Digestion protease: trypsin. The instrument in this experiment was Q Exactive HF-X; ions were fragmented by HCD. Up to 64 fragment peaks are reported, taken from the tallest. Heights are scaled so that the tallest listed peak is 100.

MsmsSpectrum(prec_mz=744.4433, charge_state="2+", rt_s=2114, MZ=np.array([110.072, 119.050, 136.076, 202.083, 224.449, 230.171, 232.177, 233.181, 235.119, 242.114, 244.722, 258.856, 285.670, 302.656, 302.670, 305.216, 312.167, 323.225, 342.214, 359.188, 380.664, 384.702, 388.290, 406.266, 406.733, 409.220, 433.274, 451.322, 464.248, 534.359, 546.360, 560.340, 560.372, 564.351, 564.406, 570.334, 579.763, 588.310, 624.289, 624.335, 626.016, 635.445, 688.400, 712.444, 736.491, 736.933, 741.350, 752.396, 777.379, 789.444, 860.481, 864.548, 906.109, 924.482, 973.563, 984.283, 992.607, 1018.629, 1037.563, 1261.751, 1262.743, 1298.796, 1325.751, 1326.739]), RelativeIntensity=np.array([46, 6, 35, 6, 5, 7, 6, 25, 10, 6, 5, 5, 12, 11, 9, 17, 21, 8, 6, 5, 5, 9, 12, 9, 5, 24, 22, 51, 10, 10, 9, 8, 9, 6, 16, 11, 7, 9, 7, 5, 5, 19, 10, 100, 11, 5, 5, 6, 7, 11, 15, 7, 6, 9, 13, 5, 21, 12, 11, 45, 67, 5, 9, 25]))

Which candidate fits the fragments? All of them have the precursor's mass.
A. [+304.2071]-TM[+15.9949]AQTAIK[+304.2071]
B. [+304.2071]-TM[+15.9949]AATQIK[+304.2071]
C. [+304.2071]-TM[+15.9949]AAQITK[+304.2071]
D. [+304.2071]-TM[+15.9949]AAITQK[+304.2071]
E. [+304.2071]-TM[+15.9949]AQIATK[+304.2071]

Answer A: [+304.2071]-TM[+15.9949]AQTAIK[+304.2071]. Matching b and y ions: 10 for A, 7 for B, 5 for C, 5 for D and 7 for E.

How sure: firm, 99%
Assigned peaks:
mz,ion
451.322,y1
564.406,y2
635.445,y3
736.491,y4
864.548,y5
406.266,b1
624.335,b3
752.396,b4
924.482,b6
1037.563,b7
1018.629,y7-CH4SO
560.340,b3-CH4SO
688.400,b4-CH4SO
789.444,b5-CH4SO
860.481,b6-CH4SO
973.563,b7-CH4SO
712.444,precursor-CH4SO²⁺
305.216,whole tag